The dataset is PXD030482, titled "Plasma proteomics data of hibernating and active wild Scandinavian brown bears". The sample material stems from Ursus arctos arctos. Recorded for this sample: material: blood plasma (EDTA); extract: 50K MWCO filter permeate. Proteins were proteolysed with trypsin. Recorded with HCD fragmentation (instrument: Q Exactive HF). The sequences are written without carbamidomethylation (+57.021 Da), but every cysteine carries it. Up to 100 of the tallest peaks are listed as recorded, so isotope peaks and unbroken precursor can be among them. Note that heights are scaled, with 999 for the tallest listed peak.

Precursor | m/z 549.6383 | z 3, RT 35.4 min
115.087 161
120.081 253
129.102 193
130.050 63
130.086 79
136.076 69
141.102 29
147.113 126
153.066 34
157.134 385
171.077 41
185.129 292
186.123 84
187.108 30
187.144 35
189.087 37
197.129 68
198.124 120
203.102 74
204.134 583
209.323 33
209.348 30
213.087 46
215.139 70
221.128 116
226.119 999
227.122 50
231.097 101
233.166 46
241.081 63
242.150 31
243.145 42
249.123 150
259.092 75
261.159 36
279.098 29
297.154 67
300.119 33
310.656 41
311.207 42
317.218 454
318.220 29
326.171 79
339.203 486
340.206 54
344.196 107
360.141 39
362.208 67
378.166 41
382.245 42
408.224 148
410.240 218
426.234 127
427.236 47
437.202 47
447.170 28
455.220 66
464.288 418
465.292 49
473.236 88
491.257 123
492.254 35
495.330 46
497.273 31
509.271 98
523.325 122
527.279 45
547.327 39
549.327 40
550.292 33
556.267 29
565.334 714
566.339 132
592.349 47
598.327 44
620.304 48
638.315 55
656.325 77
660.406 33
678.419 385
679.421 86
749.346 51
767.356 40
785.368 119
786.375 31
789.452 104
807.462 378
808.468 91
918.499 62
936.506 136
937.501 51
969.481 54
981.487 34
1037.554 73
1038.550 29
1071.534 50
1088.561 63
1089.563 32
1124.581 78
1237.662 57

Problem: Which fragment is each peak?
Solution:
ion	m/z
y1	147.113
y2	204.134
y3	317.218
y4	464.288
y5	565.334
y6	678.419
y7	807.462
y8	936.506
y9	1037.554
y10	1124.581
y11	1237.662
b2	185.129
b4	410.240
b5	523.325
b9	969.481
y1-H2O	129.102
y1-NH3	130.086
y2-H2O	186.123
y2-NH3	187.108
y5-H2O	547.327
y6-H2O	660.406
y7-H2O	789.452
y8-H2O	918.499
b6-H2O	592.349
a2	157.134
a4	382.245
a5	495.330
int. ST-H2O	171.077
int. LT-CO	187.144
int. ST	189.087
int. LT-H2O	197.129
int. PQ-CO	198.124
int. TE-CO	203.102
int. TE-H2O	213.087
int. LT	215.139
int. TF-CO	221.128
int. PQ	226.119
int. TE	231.097
int. FL-CO	233.166
int. EE-H2O	241.081
int. QL	242.150
int. TF	249.123
int. EE	259.092
int. FL	261.159
int. APQ	297.154
int. PQL	339.203
int. LTF-H2O	344.196
int. TEE	360.141
int. LTF	362.208
int. PQLS	426.234
int. STEE	447.170
int. PQLST	527.279
int. PQLSTE	656.325
Imm-F	120.081
int. PQ iso1	227.122
y3 iso1	318.220
int. PQL iso1	340.206
int. PQLS iso1	427.236
y4 iso1	465.292
y5 iso1	566.339
y6 iso1	679.421
y7 iso1	808.468
y9 iso1	1038.550

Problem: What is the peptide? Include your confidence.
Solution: IAPQLSTEELTFLGK, probability 99%